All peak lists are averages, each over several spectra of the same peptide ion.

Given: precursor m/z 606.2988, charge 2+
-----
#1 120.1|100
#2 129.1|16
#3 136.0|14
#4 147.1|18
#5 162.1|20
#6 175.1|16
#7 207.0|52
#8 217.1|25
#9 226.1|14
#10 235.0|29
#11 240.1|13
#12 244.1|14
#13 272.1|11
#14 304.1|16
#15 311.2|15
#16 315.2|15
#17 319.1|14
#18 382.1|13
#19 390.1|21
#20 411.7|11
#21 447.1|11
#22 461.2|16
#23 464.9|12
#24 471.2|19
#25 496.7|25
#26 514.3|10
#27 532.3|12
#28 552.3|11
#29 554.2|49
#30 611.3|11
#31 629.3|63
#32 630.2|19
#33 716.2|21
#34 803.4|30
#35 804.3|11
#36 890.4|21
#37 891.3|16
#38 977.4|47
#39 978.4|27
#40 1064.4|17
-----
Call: FSSSSSPAAAATK (prob. 99%)
Chemical formula: C51H82N14O20; Calculated mass: 1210.5830 Da; Backbone bonds with an ion: 11 of 12; Order not fixed by the main ion series: A11-T12
Peak labels:
147.1 y1
319.1 y3
390.1 y4
461.2 y5
532.3 y6
629.3 y7
315.2 y7^2
716.2 y8
803.4 y9
890.4 y10
977.4 y11
1064.4 y12
235.0 b2
129.1 y1-H2O
217.1 b2-H2O
304.1 b3-H2O
207.0 a2
630.2 y7 M+1
804.3 y9 M+1
978.4 y11 M+1

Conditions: organism=Zea mays. Note that fragmentation was by HCD. Fragment tolerance: 0.5 m/z.